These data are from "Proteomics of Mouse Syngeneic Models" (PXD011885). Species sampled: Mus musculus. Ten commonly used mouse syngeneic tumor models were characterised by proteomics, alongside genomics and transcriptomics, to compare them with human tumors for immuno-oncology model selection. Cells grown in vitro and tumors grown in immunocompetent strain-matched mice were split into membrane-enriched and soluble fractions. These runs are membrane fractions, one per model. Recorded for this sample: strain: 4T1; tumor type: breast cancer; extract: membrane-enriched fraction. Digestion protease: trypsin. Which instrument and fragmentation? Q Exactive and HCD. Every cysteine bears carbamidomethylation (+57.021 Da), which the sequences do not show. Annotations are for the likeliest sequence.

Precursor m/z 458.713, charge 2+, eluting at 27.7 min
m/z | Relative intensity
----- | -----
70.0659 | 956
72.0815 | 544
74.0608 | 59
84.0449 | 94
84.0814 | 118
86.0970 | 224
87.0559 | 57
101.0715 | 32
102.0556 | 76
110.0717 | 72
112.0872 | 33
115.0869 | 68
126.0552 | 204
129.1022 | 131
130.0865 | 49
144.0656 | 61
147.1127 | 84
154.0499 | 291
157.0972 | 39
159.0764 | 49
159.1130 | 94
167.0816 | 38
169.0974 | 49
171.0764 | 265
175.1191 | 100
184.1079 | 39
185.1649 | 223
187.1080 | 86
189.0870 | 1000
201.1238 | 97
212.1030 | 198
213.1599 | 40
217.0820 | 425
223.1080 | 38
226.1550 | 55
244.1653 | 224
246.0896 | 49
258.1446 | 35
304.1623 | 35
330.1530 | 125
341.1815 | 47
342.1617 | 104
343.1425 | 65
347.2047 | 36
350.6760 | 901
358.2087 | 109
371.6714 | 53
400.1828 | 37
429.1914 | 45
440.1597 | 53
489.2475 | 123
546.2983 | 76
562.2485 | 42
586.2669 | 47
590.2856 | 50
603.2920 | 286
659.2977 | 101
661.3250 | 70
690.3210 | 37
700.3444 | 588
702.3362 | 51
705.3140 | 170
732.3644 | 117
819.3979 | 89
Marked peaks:
ion	m/z
imm P	70.07
imm E-H2O	84.04
imm K-NH3	84.08
imm N	87.06
imm E	102.06
y1-H2O	129.10
y1-NH3	130.09
y1	147.11
internal-PN-CO	184.11
a2	189.09
internal-PN	212.10
b2	217.08
y2-H2O	226.16
y2	244.17
internal-NM	246.09
y3-NH3	341.18
y6-NH3++	342.16
internal-PNM	343.14
y6++	350.68
y3	358.21
y4	489.25
y5-NH3	586.27
y5	603.29
y6	700.34
Rank 1: SEPNMNPK (0.99)
Mods: none; Share of listed intensity explained: 60%; Organism: Mus musculus; Observed mass: 915.411 Da